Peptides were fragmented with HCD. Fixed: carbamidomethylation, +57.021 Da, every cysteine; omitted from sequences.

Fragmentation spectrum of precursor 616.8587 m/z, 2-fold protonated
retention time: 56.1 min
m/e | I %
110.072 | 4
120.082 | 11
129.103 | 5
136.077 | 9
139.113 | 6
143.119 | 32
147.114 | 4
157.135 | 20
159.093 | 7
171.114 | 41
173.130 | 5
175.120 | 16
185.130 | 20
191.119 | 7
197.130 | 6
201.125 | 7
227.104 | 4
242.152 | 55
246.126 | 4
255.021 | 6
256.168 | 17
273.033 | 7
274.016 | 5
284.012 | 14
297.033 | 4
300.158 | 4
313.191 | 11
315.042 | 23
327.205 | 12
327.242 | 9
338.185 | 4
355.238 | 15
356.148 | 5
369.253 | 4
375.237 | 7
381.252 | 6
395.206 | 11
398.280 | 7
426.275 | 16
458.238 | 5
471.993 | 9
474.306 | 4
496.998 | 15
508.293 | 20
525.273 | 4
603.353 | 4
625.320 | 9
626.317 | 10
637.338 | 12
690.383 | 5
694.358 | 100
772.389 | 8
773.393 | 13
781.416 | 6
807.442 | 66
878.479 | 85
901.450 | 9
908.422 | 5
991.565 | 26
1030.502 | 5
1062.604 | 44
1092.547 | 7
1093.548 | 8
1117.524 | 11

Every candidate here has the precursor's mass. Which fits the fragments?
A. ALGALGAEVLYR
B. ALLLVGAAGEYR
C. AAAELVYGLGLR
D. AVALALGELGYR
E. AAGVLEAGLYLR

Answer: D

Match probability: 0.99
Identified fragments: [(136.077, "Y immonium"), (143.119, "a2"), (157.135, "internal-AL-28"), (171.114, "b2"), (175.120, "y1"), (185.130, "internal-AL"), (242.152, "b3"), (256.168, "internal-ALA"), (300.158, "internal-LGE"), (327.242, "a4"), (338.185, "y2"), (355.238, "b4"), (369.253, "internal-ALAL"), (395.206, "y3"), (398.280, "a5"), (426.275, "b5"), (508.293, "y4"), (637.338, "y5"), (694.358, "y6"), (807.442, "y7"), (878.479, "y8"), (991.565, "y9"), (1062.604, "y10")]